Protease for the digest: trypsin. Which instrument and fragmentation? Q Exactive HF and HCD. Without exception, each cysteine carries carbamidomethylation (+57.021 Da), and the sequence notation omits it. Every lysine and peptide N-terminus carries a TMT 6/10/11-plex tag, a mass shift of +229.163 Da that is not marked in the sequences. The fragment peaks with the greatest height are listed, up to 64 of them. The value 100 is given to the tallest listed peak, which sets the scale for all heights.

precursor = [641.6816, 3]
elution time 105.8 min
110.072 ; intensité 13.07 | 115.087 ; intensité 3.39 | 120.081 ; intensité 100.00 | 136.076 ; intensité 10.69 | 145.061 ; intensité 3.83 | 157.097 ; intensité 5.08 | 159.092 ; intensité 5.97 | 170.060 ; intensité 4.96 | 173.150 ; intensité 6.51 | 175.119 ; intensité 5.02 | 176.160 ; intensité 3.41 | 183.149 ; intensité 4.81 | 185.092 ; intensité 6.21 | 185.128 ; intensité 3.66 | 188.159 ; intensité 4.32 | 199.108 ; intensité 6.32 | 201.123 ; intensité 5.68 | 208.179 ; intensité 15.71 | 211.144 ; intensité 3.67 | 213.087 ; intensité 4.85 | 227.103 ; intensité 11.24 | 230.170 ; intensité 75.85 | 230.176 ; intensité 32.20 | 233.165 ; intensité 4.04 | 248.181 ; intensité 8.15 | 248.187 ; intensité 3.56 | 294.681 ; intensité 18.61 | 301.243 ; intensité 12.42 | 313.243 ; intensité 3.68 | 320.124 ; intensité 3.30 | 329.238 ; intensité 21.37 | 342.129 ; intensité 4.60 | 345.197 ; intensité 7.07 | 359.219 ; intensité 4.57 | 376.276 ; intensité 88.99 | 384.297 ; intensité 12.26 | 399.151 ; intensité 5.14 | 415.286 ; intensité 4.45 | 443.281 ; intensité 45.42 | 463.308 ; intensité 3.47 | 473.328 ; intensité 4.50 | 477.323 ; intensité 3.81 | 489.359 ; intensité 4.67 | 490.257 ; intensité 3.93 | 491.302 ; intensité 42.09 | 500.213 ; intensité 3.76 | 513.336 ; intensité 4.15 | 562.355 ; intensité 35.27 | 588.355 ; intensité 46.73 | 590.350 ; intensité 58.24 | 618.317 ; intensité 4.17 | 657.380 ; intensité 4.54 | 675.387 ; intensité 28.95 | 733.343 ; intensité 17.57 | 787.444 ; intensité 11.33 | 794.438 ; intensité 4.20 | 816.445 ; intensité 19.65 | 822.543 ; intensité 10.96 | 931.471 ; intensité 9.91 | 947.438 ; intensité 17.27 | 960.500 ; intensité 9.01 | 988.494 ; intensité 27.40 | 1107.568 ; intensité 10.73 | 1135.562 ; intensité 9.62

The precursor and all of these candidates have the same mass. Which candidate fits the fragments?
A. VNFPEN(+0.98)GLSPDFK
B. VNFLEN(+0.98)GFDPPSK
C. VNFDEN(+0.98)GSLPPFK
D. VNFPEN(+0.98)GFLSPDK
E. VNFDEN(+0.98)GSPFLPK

The answer is VNFPEN(+0.98)GFLSPDK, option D.

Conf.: 99%
Fragment ions: 120.081 (imm(F)), 157.097 (internal-SP-CO), 185.092 (internal-SP), 199.108 (internal-PE-CO), 201.123 (internal-LS), 213.087 (internal-PD), 227.103 (internal-PE), 230.170 (tag ion), 294.681 (y(3)(2+)), 301.243 (a(1)), 320.124 (internal-N(+0.98)GF), 329.238 (b(1)), 342.129 (internal-PEN(+0.98)), 376.276 (y(1)), 399.151 (internal-PEN(+0.98)G), 415.286 (a(2)), 443.281 (b(2)), 491.302 (y(2)), 562.355 (a(3)), 588.355 (y(3)), 590.350 (b(3)), 657.380 (y(4)-H2O), 675.387 (y(4)), 816.445 (b(5)), 931.471 (b(6)), 960.500 (a(7)), 988.494 (b(7)), 1107.568 (a(8)), 1135.562 (b(8))